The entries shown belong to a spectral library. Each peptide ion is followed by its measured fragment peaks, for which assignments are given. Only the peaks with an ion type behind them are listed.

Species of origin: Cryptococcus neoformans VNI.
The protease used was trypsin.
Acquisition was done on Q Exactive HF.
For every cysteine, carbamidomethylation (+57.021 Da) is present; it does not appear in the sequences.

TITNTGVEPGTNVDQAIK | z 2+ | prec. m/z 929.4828
86.0971|30.2(Imm-L/I) 130.0862|23.1(y1-NH3) 147.1127|70.4(y1) 187.1440|79.4(a2) 215.1387|100.0(b2)
216.0975|47.1(TN internal) 260.1964|40.6(y2) 316.1856|30.7(b3) 317.1454|49.0(TNT internal) 331.2339|33.3(y3)
412.2187|32.6(b4-H2O) 430.2299|37.7(b4) 459.2925|33.6(y4) 513.2665|68.8(b5-H2O) 531.2775|70.6(b5)
570.2845|22.5(b6-H2O) 574.3184|26.4(y5) 669.3563|42.3(b7-H2O) 670.3438|71.1(b7-NH3) 798.3991|31.4(b8-H2O)
799.3895|28.2(b8-NH3) 1042.5497|25.5(y10)
Probability correct: 99%

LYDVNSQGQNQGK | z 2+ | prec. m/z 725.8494
86.0971|47.0(Imm-L/I) 129.1023|17.1(y1-H2O) 136.0759|25.7(Imm-Y) 204.1346|32.5(y2) 249.1599|81.5(a2)
277.1541|46.0(b2) 392.1813|100.0(b3) 446.2369|22.4(y4) 463.2549|22.9(a4) 491.2499|12.5(b4)
631.3147|36.5(y6) 759.3789|11.8(y7)
Probability correct: 99%